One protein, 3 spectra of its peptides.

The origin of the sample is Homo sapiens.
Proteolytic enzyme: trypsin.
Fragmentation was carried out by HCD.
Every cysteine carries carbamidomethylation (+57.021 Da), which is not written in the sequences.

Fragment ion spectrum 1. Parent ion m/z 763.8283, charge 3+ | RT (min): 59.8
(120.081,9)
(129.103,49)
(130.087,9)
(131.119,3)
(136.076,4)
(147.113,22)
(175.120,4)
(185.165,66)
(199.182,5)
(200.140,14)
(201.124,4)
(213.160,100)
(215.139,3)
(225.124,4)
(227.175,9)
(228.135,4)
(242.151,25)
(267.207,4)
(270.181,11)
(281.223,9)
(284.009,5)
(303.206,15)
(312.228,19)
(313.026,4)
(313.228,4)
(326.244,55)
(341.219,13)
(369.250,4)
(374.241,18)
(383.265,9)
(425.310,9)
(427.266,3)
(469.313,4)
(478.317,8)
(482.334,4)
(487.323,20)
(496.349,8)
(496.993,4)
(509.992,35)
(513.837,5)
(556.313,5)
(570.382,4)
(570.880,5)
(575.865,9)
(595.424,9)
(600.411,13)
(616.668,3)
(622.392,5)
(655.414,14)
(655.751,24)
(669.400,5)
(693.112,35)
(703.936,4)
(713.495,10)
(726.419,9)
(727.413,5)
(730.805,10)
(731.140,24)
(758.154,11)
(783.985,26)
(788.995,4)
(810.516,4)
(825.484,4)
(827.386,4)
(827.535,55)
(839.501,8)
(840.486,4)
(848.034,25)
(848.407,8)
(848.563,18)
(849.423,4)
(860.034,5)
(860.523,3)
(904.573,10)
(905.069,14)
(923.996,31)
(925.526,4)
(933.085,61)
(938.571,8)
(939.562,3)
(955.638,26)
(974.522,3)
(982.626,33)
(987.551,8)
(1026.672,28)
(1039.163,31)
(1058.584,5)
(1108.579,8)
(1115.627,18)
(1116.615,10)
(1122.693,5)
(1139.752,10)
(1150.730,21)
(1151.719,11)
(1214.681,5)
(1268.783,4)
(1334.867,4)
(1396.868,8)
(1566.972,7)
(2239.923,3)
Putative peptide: VLLVGLKGLGAEIAKNLILAGVK - very strong
Peak identities: y1 at 147.11; y3 at 303.21; y4 at 374.24; y5 at 487.32; y6 at 600.41; y7 at 713.50; y8 at 827.54; y9 at 955.64; y9^2 at 478.32; y10 at 1026.67; y10^2 at 513.84; y11 at 1139.75; y11^2 at 570.38; y12 at 1268.78; y14 at 1396.87; y16 at 1566.97; y16^2 at 783.99; y17^2 at 848.03; y18^2 at 904.57; y19^2 at 933.09; y20^2 at 982.63; y20^3 at 655.41; y21^2 at 1039.16; y21^3 at 693.11; y22^3 at 730.81; b2 at 213.16; b3 at 326.24; b4 at 425.31; b5 at 482.33; b6 at 595.42; b12 at 1150.73; b12^2 at 575.87; b16^2 at 789.00; y1-H2O at 129.10; y1-NH3 at 130.09; y8-NH3 at 810.52; a2 at 185.17; prec-NH3^3 at 758.15; internal LL-CO at 199.18; internal AK at 200.14; internal LL at 227.18; internal NL at 228.14; internal LGA at 242.15; internal LVG at 270.18; internal NLI at 341.22; internal LLVG at 383.27; internal IAKN at 427.27; internal KNLI at 469.31; y11^2 13C at 570.88; y20^3 13C at 655.75; y22^3 13C at 731.14; y18^2 13C at 905.07

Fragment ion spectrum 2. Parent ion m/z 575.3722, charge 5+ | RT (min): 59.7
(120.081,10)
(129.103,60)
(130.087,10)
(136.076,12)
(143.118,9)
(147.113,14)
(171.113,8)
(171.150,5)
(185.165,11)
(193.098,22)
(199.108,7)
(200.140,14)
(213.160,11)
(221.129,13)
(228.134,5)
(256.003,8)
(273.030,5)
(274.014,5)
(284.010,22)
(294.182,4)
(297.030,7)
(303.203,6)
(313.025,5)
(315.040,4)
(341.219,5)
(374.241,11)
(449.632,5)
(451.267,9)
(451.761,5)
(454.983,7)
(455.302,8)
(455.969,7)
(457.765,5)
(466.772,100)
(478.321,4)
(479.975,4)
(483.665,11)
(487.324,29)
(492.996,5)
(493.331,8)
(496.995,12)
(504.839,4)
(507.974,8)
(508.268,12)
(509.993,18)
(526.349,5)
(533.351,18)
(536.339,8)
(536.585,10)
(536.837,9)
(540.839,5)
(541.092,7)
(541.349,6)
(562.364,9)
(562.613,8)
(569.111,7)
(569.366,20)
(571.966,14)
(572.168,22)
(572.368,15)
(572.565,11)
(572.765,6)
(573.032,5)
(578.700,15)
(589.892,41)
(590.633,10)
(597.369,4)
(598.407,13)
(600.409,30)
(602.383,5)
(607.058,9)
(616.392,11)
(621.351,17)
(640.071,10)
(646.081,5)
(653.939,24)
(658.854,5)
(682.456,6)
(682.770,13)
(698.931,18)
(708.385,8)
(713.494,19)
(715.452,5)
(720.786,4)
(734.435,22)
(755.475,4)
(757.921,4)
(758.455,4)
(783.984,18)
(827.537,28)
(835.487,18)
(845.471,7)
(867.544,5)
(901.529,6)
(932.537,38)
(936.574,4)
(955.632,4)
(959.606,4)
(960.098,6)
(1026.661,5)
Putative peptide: LRASRVLLVGLKGLGAEIAKNLILAGVK - very strong
Peak identities: y1 at 147.11; y3 at 303.20; y4 at 374.24; y5 at 487.32; y6 at 600.41; y7 at 713.49; y8 at 827.54; y9 at 955.63; y9^2 at 478.32; y10 at 1026.66; y14^2 at 698.93; y15^2 at 755.48; y16^2 at 783.98; b8^2 at 455.30; b9^2 at 504.84; b10^2 at 533.35; b11^2 at 589.89; b12^2 at 653.94; b13^2 at 682.46; b14^3 at 493.00; b17^2 at 867.54; b17^3 at 578.70; b18^3 at 616.39; b19^2 at 959.61; b19^3 at 640.07; b20^3 at 682.77; b21^3 at 720.79; y1-H2O at 129.10; y1-NH3 at 130.09; prec-NH3^5 at 571.97; internal GLG at 228.13; internal NLI at 341.22; b14^3 13C at 493.33; prec-NH3^5 13C at 572.17; prec-NH3^5 13C2 at 572.37; prec-NH3^5 13C3 at 572.57

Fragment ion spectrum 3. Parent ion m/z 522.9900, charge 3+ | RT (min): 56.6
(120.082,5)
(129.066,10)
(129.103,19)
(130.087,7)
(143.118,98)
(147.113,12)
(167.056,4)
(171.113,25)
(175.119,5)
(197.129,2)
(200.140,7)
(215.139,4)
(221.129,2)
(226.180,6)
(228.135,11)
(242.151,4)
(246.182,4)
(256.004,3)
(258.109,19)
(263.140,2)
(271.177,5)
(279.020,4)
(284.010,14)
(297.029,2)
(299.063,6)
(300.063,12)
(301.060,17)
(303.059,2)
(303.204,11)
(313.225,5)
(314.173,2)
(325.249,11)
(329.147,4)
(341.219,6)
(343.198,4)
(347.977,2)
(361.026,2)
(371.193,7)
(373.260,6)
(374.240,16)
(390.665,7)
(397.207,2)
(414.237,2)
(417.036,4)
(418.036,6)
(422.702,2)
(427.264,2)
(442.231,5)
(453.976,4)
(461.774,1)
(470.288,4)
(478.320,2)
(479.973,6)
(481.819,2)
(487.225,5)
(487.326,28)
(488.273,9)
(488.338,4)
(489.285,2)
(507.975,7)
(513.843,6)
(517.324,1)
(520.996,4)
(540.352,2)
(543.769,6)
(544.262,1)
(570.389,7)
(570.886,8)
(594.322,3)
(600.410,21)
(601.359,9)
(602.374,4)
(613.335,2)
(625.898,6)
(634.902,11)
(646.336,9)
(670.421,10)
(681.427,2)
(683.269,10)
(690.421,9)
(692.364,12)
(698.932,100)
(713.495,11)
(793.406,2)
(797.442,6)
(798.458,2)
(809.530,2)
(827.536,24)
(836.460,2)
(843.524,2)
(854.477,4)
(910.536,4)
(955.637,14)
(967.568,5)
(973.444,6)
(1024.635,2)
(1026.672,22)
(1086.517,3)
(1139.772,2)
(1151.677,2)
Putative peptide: GLGAEIAKNLILAGVK - very strong
Peak identities: y1 at 147.11; y2 at 246.18; y3 at 303.20; y4 at 374.24; y5 at 487.33; y6 at 600.41; y7 at 713.50; y8 at 827.54; y9 at 955.64; y9^2 at 478.32; y10 at 1026.67; y10^2 at 513.84; y12^2 at 634.90; y13^2 at 670.42; y14^2 at 698.93; b2 at 171.11; b3 at 228.14; b9 at 854.48; b10 at 967.57; y1-H2O at 129.10; y1-NH3 at 130.09; y12-H2O^2 at 625.90; y14-NH3^2 at 690.42; b7-H2O at 594.32; b9-H2O at 836.46; a2 at 143.12; a3 at 200.14; internal GA at 129.07; internal LGA at 242.15; internal GAE at 258.11; internal IAK at 313.23; internal AEI at 314.17; internal NLI at 341.22; internal LGAE at 371.19

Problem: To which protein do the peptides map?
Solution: SUMO-activating enzyme subunit 1 (SAE1, Q9UBE0).

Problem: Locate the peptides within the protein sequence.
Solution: LRASRVLLVGLKGLGAEIAKNLILAGVK (34-61), VLLVGLKGLGAEIAKNLILAGVK (39-61), GLGAEIAKNLILAGVK (46-61).

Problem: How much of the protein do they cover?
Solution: covered=28; length=346 residues; coverage=8%